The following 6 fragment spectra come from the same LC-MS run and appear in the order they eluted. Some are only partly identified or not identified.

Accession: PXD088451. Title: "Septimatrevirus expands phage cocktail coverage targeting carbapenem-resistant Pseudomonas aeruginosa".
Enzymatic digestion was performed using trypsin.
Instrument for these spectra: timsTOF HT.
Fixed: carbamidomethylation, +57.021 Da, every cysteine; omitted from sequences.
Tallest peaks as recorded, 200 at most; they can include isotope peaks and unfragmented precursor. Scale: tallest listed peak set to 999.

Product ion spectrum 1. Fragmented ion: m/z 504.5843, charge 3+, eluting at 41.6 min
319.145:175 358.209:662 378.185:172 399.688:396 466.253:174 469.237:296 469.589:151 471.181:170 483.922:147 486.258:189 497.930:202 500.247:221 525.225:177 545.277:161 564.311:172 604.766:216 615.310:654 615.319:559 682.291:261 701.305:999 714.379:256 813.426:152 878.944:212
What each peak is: 358.21 = y3; 615.31 = y5; 714.38 = y6; 701.31 = b6; 399.69 = b7(2+); 469.24 = y4-17
Peptide matches:
1) FMHGVEPVEQPNK, probability 90%

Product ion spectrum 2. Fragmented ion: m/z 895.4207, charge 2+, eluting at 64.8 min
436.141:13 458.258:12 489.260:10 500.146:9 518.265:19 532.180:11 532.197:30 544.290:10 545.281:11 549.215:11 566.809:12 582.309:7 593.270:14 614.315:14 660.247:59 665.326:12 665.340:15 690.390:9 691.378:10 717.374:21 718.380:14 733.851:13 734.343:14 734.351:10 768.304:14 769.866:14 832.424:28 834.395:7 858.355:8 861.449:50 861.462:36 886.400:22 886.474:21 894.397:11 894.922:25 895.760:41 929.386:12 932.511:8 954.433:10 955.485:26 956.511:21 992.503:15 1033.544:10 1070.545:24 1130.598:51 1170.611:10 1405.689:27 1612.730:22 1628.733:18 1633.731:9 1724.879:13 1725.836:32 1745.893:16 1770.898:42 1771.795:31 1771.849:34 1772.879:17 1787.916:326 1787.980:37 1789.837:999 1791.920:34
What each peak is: 518.27 = y6; 665.34 = y7; 861.46 = y9; 1033.54 = y11; 1130.60 = y12; 660.25 = b5; 858.36 = b7; 929.39 = b8; 1789.84 = precursor
Peptide matches:
1) [+27.9949]-WGEMQPTAPVFAAGGSR, probability 40%

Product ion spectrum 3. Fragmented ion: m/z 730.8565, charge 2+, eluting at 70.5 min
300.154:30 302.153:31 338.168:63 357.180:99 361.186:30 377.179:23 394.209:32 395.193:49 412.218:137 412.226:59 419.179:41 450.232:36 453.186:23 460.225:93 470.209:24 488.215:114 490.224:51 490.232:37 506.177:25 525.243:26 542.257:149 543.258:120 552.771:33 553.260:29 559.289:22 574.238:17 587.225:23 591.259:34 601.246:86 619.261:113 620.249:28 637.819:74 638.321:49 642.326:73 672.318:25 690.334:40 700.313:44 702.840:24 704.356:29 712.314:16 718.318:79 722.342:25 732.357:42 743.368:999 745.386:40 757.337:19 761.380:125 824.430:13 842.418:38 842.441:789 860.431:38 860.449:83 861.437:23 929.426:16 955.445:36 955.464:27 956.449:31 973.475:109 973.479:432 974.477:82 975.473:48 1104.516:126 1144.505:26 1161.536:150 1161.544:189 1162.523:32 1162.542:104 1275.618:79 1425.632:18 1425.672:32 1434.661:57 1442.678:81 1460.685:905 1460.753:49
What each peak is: 361.19 = y3; 490.22 = y4; 743.37 = y7; 842.44 = y8; 973.48 = y9; 1104.52 = y10; 552.77 = y10(2+); 1161.54 = y11; 637.82 = y12(2+); 300.15 = b3; 357.18 = b4; 488.22 = b5; 619.26 = b6; 718.32 = b7; 824.43 = y8-18; 955.46 = y9-18; 1144.51 = y11-17; 470.21 = b5-18; 601.25 = b6-18; 700.31 = b7-18; 757.34 = b8-18; 460.23 = a5; 690.33 = a7; 722.34 = precursor-17(2+); 1460.69 = precursor; 302.15 = int LGM; 419.18 = int GMMV; 638.32 = y12(2+) isotope; 974.48 = y9 isotope; 975.47 = y9 2nd isotope; 1162.54 = y11 isotope
Peptide matches:
1) GELGMMVGT[-18.0106]LEEGR, probability 50%

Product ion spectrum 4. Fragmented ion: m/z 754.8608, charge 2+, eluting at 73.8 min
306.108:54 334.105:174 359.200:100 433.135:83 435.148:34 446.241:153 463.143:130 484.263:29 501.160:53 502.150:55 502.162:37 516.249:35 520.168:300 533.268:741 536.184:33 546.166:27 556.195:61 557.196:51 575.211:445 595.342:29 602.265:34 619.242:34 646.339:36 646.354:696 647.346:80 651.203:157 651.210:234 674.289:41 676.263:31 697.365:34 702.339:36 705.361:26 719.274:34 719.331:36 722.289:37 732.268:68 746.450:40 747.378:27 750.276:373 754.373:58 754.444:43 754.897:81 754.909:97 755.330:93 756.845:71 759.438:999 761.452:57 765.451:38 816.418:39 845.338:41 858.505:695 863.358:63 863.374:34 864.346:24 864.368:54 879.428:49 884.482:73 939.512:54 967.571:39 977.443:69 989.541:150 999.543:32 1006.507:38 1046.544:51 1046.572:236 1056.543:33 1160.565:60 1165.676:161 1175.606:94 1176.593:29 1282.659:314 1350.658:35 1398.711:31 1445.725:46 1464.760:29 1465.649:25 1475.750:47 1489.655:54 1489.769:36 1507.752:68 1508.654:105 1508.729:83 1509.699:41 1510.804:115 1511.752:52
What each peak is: 359.20 = y3; 446.24 = y4; 533.27 = y5; 646.35 = y6; 759.44 = y7; 858.51 = y8; 989.54 = y9; 1046.57 = y10; 1175.61 = y11; 334.11 = b2; 463.14 = b3; 520.17 = b4; 651.21 = b5; 750.28 = b6; 863.36 = b7; 516.25 = y5-17; 502.15 = b4-18; 732.27 = b6-18; 845.34 = b7-18; 306.11 = a2; 435.15 = a3; 536.18 = int W[+31.9898]EGM; 864.37 = b7 isotope
Peptide matches:
1) DW[+31.9898]EGMVLLSSSPR, probability 90%

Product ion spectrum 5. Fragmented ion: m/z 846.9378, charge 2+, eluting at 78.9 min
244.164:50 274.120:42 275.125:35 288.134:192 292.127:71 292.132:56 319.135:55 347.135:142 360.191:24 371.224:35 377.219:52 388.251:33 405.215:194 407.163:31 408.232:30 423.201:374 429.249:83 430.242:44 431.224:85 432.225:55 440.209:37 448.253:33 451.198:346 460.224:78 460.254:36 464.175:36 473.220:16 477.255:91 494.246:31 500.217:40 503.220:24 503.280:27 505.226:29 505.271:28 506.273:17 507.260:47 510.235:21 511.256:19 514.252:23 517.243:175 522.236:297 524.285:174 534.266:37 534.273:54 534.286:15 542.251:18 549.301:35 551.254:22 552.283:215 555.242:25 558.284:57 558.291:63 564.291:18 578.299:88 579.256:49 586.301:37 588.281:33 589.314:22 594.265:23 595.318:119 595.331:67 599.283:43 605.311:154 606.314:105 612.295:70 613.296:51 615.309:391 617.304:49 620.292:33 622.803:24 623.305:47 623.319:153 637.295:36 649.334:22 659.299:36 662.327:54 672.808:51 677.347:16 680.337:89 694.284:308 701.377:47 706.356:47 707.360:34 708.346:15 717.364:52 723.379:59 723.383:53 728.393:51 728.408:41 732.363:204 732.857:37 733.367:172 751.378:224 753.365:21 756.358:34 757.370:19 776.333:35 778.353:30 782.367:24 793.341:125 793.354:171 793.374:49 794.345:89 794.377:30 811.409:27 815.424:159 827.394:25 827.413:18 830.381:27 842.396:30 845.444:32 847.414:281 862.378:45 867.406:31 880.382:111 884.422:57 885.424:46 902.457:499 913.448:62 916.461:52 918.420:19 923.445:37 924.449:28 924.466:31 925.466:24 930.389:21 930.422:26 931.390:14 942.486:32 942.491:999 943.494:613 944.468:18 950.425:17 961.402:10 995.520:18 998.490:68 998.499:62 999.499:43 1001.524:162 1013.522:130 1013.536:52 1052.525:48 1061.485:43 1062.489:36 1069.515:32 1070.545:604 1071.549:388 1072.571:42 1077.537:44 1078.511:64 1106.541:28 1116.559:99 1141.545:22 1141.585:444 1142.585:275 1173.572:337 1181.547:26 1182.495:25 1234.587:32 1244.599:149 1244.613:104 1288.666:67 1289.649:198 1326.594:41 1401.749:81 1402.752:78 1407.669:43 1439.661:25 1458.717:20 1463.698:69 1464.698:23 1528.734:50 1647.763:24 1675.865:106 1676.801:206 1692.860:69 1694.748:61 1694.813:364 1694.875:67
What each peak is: 388.25 = y3; 503.28 = y4; 732.36 = y6; 942.49 = y8; 1013.52 = y9; 507.26 = y9(2+); 1070.55 = y10; 1141.59 = y11; 1288.67 = y12; 1401.75 = y13; 701.38 = y13(2+); 292.13 = b3; 405.22 = b4; 552.28 = b5; 623.32 = b6; 680.34 = b7; 751.38 = b8; 371.22 = y3-17; 827.41 = y7-18; 924.47 = y8-18; 995.52 = y9-18; 1052.53 = y10-18; 274.12 = b3-18; 534.27 = b5-18; 605.31 = b6-18; 662.33 = b7-18; 1173.57 = b12-17; 1528.73 = b15-18; 377.22 = a4; 524.29 = a5; 723.38 = a8; 1692.86 = precursor; 555.24 = int PLDND; 606.31 = b6-18 isotope; 733.37 = y6 isotope; 925.47 = y8-18 isotope; 943.49 = y8 isotope; 1071.55 = y10 isotope; 1142.59 = y11 isotope; 1402.75 = y13 isotope
Peptide matches:
1) GSFLFAGAPLDNDQIK, probability 90%

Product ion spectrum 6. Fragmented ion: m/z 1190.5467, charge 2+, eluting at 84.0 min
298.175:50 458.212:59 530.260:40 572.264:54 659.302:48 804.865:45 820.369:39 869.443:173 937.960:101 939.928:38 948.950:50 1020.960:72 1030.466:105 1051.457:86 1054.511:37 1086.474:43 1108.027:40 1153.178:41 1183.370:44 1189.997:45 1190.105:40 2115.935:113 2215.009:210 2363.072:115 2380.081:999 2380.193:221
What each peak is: 572.26 = y5; 659.30 = y6; 869.44 = y8; 1086.47 = y10; 820.37 = b7; 804.87 = b14(2+); 2115.94 = b19; 2215.01 = b20; 1108.03 = b20(2+); 939.93 = b17-17(2+); 1020.96 = b18-18(2+); 2380.08 = precursor; 298.18 = int PIS
Peptide matches:
1) KIDENGYMTIEGCPISSYGVF, probability 90%